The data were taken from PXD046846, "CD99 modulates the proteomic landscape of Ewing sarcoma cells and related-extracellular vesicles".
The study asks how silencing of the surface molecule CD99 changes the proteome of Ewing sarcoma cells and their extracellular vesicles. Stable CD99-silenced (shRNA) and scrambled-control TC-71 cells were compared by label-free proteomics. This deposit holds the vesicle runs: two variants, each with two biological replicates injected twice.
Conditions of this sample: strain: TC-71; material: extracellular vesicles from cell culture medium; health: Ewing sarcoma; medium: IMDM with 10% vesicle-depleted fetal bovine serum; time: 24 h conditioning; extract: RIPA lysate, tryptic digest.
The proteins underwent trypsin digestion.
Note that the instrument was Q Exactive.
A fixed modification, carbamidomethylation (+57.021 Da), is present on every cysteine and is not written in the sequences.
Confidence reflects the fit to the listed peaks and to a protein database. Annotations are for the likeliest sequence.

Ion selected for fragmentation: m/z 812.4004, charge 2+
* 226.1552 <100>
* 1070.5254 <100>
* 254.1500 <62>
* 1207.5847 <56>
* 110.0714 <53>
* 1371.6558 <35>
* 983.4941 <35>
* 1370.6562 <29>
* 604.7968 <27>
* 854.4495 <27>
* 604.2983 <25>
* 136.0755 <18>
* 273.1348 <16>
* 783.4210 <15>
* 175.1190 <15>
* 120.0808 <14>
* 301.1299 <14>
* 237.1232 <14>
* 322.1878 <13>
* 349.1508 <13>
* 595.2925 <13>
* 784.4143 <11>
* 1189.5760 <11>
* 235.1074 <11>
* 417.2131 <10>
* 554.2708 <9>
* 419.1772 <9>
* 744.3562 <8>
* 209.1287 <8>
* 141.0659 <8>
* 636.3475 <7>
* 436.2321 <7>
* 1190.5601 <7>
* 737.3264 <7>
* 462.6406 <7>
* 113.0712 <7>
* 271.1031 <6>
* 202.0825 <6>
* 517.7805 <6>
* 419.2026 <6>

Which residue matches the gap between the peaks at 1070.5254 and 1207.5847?
The distance between the peaks is 137.0593, which fits the residue mass of histidine (H), 137.0589.

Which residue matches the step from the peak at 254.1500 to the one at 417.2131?
That is a gap of 163.0631, so it matches tyrosine (Y) (residue mass 163.0633).

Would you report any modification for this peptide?
Affirmative: an acetaldehyde adduct on the N-terminus.

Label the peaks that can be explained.
175.12 is y(1), 322.19 is y(2), 436.23 is y(3), 636.35 is y(5), 783.42 is y(6), 854.45 is y(7), 983.49 is y(8), 1070.53 is y(9), 1207.58 is y(10), 604.30 is y(10) 2+, 1370.66 is y(11), 141.07 is b(1), 254.15 is b(2), 417.21 is b(3), 554.27 is b(4), 419.20 is y(3)-NH3, 1189.58 is y(10)-H2O, 1190.56 is y(10)-NH3, 595.29 is y(10)-H2O 2+, 237.12 is b(2)-NH3, 113.07 is a(1), 226.16 is a(2), 235.11 is int FS, 273.13 is int YH-CO, 301.13 is int YH, 110.07 is imm H, 120.08 is imm F, 136.08 is imm Y, 604.80 is y(10) 2+ iso1, 1371.66 is y(11) iso1

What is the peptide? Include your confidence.
(+26)-NLYHSEAFSINFR (good)

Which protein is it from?
Alpha-1-antiproteinase (SERPINA1, P34955, Bos taurus), residues 158 to 170.

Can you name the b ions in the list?
b1, b2, b3 and b4.

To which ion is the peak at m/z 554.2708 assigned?
m/z 554.2708 is due to b(4), that is, the first 4 residues (NLYH), charge 1+.

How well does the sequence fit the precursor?
Calculated m/z 812.3993 implies an error of +1.3 ppm.